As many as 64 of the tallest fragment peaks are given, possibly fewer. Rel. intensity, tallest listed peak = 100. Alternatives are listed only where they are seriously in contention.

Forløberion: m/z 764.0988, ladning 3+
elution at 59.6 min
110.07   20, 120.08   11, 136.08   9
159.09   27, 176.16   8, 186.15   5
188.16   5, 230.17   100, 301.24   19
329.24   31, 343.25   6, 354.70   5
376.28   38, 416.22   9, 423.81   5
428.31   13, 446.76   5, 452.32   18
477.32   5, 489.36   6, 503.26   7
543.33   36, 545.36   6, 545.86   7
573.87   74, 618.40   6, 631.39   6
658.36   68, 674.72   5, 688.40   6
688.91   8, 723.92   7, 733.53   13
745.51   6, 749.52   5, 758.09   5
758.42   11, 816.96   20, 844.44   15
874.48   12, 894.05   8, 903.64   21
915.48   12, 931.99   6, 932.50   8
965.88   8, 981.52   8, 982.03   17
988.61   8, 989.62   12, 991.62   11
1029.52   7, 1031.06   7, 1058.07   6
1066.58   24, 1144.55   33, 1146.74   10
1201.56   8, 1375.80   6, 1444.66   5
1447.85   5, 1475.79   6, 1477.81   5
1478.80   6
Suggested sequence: (+229.16)-VVDDWANDGWGLK(+229.16)K(+229.16) (99%)
PTMs: a TMT 6/10/11-plex tag on the N-terminus, a TMT 6/10/11-plex tag on K13 and a TMT 6/10/11-plex tag on K14 | Monoisotopic mass: 2289.2726 Da | Share of listed intensity explained: 75% | Cleavages seen: 13 of 13 | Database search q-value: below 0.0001 | Protein match: Calnexin (Canx, P35564) | Protein positions: 447-460 | Precursor neutral mass: 2289.275 Da
Annotated peaks: 230.17 = cleaved tag | 573.87 = y6^2 | 658.36 = b4 | 376.28 = y1 | 543.33 = b3 | 1144.55 = b8 | 329.24 = b1 | 159.09 = immonium W | 903.64 = y4 | 816.96 = y10^2 | 301.24 = a1 | 452.32 = y4^2 | 982.03 = y13^2+i | 844.44 = b5 | 428.31 = b2 | 733.53 = y2 | 874.48 = y11^2 | 915.48 = b6 | 758.42 = parent-17^3 | 1146.74 = y6 | 981.52 = y13^2 | 688.91 = y8^2+i | 932.50 = y12^2+i | 1201.56 = b9 | 545.86 = y5^2+i | 1029.52 = b7 | 723.92 = y9^2 | 688.40 = y8^2 | 1375.80 = y8 | 931.99 = y12^2 | 631.39 = y7^2 | 545.36 = y5^2 | 758.09 = parent-18^3 | 1444.66 = b11 | 423.81 = y3^2

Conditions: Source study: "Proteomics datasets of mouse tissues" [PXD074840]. The material is from Mus musculus. Sample conditions: strain: C57BL/6N; sex: male and female mixed in TMT set. The sample was digested using trypsin. Run on Orbitrap Exploris 240, fragmented with HCD.